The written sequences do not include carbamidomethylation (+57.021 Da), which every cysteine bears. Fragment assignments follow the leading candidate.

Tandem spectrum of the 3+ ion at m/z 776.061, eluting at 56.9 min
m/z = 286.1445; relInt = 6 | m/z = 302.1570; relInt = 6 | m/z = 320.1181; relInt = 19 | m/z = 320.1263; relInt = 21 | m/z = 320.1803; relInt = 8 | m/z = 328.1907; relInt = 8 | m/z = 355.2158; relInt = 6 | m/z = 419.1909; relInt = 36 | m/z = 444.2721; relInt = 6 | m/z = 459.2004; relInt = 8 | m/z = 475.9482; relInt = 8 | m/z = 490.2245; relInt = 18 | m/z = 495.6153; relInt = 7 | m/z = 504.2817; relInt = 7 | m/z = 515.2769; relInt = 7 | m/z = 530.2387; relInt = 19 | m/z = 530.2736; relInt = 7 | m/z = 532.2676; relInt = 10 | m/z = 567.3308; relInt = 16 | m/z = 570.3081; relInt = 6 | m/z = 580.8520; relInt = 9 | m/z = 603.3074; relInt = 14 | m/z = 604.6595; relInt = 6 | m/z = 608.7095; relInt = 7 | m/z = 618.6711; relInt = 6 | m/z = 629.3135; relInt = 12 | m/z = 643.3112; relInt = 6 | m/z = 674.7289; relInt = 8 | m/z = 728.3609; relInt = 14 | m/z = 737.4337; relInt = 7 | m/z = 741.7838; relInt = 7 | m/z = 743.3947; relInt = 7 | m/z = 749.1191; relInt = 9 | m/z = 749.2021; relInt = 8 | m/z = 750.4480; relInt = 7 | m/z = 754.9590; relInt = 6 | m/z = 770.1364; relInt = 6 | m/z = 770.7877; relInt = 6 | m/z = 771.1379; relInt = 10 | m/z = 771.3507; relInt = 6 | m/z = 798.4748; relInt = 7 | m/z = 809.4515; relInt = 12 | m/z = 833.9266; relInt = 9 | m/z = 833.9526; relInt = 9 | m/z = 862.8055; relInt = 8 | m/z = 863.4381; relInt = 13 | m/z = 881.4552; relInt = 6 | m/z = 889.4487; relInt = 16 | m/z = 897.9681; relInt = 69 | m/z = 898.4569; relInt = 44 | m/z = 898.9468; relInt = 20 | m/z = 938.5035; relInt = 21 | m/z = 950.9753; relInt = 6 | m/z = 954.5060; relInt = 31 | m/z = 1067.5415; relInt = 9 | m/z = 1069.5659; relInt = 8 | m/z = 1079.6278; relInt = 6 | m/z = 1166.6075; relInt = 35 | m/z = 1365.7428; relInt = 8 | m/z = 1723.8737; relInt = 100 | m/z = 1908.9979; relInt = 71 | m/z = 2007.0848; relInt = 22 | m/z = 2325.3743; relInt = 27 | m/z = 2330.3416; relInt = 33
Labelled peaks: y5 (567.3308), y7 +LE (809.4515), y8 +E (938.5035), y9 +E (1067.5415), y10 +V (1166.6075), y16(2+) (833.9266), y17 +G (1723.8737), y18(2+) +A (897.9681), y19(2+) +I (954.5060), y20 +V (2007.0848), b3 +DGF (320.1263), b4 +V (419.1909), b5 +I (532.2676), b6 +A (603.3074), y18-NH3(2+) (889.4487), a5 (504.2817)
Candidate sequences: {"DGFVIAGGGGMVVVEELEHALAR": 0.90}
Modifications: none
Share of listed intensity explained: 44%
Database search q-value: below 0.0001
From protein: 3-oxoacyl-[acyl-carrier-protein] synthase 1 (fabB, P0A953)
Measured neutral mass: 2325.161 Da

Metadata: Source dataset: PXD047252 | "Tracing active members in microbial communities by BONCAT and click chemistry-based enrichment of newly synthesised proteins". Species in the dataset: Saccharomyces cerevisiae and Escherichia coli str. K-12 substr. W3110. Recorded for this sample: extract: newly synthesised protein eluate (amino acid-blocked streptavidin beads). Digest: trypsin. Instrument | Bruker Daltonics timsTOF series.